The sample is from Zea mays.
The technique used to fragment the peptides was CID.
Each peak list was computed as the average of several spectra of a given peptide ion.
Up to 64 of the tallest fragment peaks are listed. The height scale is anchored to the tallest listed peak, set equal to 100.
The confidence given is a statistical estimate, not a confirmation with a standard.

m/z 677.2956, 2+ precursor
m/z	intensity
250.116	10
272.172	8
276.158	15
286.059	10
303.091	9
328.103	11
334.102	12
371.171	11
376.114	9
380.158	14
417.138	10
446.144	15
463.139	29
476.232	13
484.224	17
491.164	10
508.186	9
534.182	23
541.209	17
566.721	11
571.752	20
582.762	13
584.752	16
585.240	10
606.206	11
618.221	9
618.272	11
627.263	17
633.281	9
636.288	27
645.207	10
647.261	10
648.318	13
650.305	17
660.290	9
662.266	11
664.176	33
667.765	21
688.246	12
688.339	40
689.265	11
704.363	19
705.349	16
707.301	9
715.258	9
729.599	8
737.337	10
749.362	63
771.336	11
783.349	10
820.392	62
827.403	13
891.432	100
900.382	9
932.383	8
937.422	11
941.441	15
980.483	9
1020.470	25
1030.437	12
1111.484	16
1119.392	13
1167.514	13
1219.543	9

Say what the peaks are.
y2 = 276.158 | b3 = 334.102 | b4 = 463.139 | y4 = 476.232 | b5 = 534.182 | y6 = 648.318 | b7-H2O = 688.246 | y7 = 749.362 | y8 = 820.392 | y9 = 891.432 | y10 = 1020.470 | y11 = 1167.514

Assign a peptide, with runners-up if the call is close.
ADM(+15.99)EAATATAEEK
Chance of being right: 99%

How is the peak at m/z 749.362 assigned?
The ion at m/z 749.362 is y7, corresponding to the last 7 residues (TATAEEK), charge 1+.